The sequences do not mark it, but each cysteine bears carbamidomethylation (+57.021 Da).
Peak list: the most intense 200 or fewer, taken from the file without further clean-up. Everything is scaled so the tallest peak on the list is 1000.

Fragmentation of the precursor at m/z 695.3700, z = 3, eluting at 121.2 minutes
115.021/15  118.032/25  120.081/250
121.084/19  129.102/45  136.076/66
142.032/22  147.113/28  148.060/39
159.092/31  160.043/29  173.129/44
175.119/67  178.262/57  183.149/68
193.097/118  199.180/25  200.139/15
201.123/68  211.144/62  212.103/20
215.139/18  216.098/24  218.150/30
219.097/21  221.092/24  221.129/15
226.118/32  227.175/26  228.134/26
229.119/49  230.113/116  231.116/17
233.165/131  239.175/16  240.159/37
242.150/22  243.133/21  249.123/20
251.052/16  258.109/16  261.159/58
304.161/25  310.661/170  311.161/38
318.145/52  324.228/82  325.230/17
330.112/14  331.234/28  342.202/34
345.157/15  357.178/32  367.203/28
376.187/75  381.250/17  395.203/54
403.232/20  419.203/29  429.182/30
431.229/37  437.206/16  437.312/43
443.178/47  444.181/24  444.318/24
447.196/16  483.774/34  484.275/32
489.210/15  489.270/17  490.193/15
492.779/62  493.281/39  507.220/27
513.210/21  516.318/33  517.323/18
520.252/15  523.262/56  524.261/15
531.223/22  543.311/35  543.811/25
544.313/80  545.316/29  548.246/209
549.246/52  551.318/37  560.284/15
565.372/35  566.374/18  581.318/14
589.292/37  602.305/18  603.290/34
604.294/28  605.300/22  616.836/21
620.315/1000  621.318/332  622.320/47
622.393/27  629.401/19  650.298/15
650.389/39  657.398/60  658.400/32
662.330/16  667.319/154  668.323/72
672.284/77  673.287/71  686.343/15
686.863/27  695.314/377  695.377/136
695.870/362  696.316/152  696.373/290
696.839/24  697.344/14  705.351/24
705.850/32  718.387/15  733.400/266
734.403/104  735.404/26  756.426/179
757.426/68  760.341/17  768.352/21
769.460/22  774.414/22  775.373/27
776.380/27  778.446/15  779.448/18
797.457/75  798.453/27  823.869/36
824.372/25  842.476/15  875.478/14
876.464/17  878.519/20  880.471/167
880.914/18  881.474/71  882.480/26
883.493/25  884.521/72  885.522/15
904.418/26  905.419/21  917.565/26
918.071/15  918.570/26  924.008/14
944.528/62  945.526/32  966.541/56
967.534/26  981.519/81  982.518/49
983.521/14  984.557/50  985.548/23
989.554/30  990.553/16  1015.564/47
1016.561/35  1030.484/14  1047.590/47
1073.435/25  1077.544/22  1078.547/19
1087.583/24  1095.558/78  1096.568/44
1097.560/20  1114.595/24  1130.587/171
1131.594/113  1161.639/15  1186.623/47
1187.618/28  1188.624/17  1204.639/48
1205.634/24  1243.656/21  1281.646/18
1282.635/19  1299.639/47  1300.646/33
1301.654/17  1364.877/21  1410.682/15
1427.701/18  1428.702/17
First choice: GYPILIQGFNTFLPQGYR (confidence 99%)
Modifications: none; Molecular formula: C100H146N24O25; Calculated monoisotopic mass: 2083.0891 Da; Precursor mass error: -0.4 ppm; Explained intensity: 47%; Bonds covered: 15 of 17; Residues whose order the peaks leave open: G1-Y2, G16-Y17
Ions assigned:
y5 620.315
y5 iso1 621.318
y6 733.400
Imm-F 120.081
y5++ 310.661
y7 880.471
internal-FL-CO 233.165
a2 193.097
y6 iso1 734.403
internal-PIL 324.228
y8 981.519
b5 544.313
y9 1095.558
y7 iso1 881.474
internal-PI-CO 183.149
y1 175.119
Imm-Y 136.076
internal-PI 211.144
b6 657.398
internal-FL 261.159
y4 523.262
y3 395.203
b3 318.145
y8 iso1 982.518
b11 1204.639
y5 iso2 622.320
b11-H2O 1186.623
y11 1299.639
y9 iso1 1096.568
internal-PILI 437.312
y5++ iso1 311.161
b4 431.229
internal-PILIQ 565.372
y5-NH3 603.290
y11 iso1 1300.646
a5 516.318
internal-PQ 226.118
b6 iso1 658.400
y12-NH3++ 705.850
b9 989.554
b5 iso1 545.316
y6++ 367.203
y5-NH3 iso1 604.294
b11-H2O iso1 1187.618
internal-PILIQG 622.393
y6 iso2 735.404
y7 iso2 882.480
internal-IL 227.175
internal-IL-CO 199.180
y12-H2O++ 705.351
internal-NT 216.098
b2 221.092
b11 iso1 1205.634
y9-H2O 1077.544
internal-IQ 242.150
y5-NH3 iso2 605.300
internal-TF 249.123
a4 403.232
Imm-F iso1 121.084
y9-H2O iso1 1078.547
a6 629.401
a5 iso1 517.323
y12 1427.701
y11-H2O 1281.646
internal-PILIQ iso1 566.374
b11-H2O iso2 1188.624
internal-PIL iso1 325.230
y11 iso2 1301.654
y12 iso1 1428.702
internal-QGFN 447.196
b9 iso1 990.553
y4 iso1 524.261
b8 842.476
internal-TF-CO 221.129
y12-NH3 1410.682
y15-NH3++ 875.478
y8 iso2 983.521
Probable co-eluting peptide: KCFDDIEPHIFDQLIEWGLEDR/4 at m/z 694.58, with y5 589.292, y6 775.373, y7 904.418, y9 1130.587

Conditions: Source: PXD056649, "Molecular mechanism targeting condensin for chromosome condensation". The analysed material came from Saccharomyces cerevisiae. Conditions of this sample: material: recombinant full-length Sgo1 with condensin holo-complex; treatment: BS3 crosslinking; extract: gel band, GluC then trypsin digest. Enzyme used for proteolysis: trypsin. Data acquired on Orbitrap Fusion Lumos.